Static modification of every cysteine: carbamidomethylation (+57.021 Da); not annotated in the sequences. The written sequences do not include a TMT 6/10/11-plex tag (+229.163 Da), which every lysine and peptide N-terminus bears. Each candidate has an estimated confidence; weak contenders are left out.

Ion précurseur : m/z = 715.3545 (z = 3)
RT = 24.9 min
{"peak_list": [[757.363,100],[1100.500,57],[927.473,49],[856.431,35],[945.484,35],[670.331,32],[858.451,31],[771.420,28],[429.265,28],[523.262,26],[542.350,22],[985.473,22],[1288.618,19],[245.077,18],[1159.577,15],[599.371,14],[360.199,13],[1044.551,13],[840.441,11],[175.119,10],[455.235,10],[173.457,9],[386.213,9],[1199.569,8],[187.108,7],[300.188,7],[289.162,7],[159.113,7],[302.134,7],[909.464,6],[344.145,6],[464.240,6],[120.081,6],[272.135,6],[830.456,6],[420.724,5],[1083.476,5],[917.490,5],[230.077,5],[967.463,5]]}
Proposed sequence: AQLGN(+0.98)GSSVDEVSFYANR, probability 95%
Modified residues: deamidation on N5; Molecular formula: C89[13C]4H143N24[15N]O33; Calculated monoisotopic mass: 2143.0385 Da; Precursor error: +1.5 ppm; Bond coverage: 15 of 17; From protein: A-kinase anchor protein 3 (AKAP3, O75969); Organism: Homo sapiens
Interpreted peaks:
- 175.119: y(1)
- 289.162: y(2)
- 360.199: y(3)
- 523.262: y(4)
- 670.331: y(5)
- 757.363: y(6)
- 856.431: y(7)
- 985.473: y(8)
- 1100.500: y(9)
- 1199.569: y(10)
- 429.265: b(2)
- 542.350: b(3)
- 599.371: b(4)
- 771.420: b(6)
- 858.451: b(7)
- 945.484: b(8)
- 1044.551: b(9)
- 1159.577: b(10)
- 1288.618: b(11)
- 272.135: y(2)-NH3
- 967.463: y(8)-H2O
- 1083.476: y(9)-NH3
- 840.441: b(7)-H2O
- 927.473: b(8)-H2O
- 830.456: a(7)
- 917.490: a(8)
- 159.113: internal SV-CO
- 187.108: internal SV
- 230.077: internal GN(+0.98)G
- 245.077: internal DE
- 302.134: internal SVD
- 344.145: internal VDE
- 120.081: imm. F

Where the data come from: The sample was sourced from Homo sapiens. Experimental condition: material: sperm from semen; clinical group: normal. Protein digestion was performed with trypsin. Spectra were acquired by HCD fragmentation; the instrument was Orbitrap Fusion.